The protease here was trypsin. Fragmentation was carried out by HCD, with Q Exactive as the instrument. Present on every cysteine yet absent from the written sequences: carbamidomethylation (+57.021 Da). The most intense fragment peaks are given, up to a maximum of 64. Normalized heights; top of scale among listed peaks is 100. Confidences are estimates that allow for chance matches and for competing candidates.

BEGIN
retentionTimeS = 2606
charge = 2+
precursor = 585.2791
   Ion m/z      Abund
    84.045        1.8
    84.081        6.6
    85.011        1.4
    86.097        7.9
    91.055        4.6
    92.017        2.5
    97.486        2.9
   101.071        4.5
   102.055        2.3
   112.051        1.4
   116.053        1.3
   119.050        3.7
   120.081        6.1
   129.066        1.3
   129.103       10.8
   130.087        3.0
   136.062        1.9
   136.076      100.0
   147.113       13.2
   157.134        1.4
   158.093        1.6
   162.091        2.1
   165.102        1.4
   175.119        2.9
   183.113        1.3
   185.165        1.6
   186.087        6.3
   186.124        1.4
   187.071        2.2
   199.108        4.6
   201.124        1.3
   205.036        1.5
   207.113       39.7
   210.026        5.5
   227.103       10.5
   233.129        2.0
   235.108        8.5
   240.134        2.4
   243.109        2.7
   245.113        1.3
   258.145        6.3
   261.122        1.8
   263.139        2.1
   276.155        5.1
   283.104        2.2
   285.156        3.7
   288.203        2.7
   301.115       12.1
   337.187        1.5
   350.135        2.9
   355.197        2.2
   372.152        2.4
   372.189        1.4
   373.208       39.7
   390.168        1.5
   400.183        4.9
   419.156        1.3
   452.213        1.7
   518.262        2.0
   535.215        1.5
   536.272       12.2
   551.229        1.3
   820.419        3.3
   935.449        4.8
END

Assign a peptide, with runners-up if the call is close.
YAN[Deamidated]GQVYPEK (very strong, 99%)

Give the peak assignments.
147.113 -> y1, 276.155 -> y2, 373.208 -> y3, 536.272 -> y4, 820.419 -> y7, 935.449 -> y8, 235.108 -> b2, 350.135 -> b3, 535.215 -> b5, 129.103 -> y1-H2O, 130.087 -> y1-NH3, 258.145 -> y2-H2O, 355.197 -> y3-H2O, 518.262 -> y4-H2O, 207.113 -> a2, 158.093 -> int GQ-CO, 186.087 -> int GQ, 187.071 -> int AN[Deamidated], 199.108 -> int PE-CO, 227.103 -> int PE, 233.129 -> int YP-CO, 261.122 -> int YP, 263.139 -> int VY, 285.156 -> int GQV, 301.115 -> int N[Deamidated]GQ, 372.152 -> int AN[Deamidated]GQ, 390.168 -> int YPE, 400.183 -> int N[Deamidated]GQV, 84.045 -> imm(E-H2O), 84.081 -> imm(K-NH3), 101.071 -> imm(Q), 102.055 -> imm(E), 136.076 -> imm(Y)

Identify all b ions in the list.
b2, b3 and b5.

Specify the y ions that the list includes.
y1, y2, y3, y4, y7 and y8.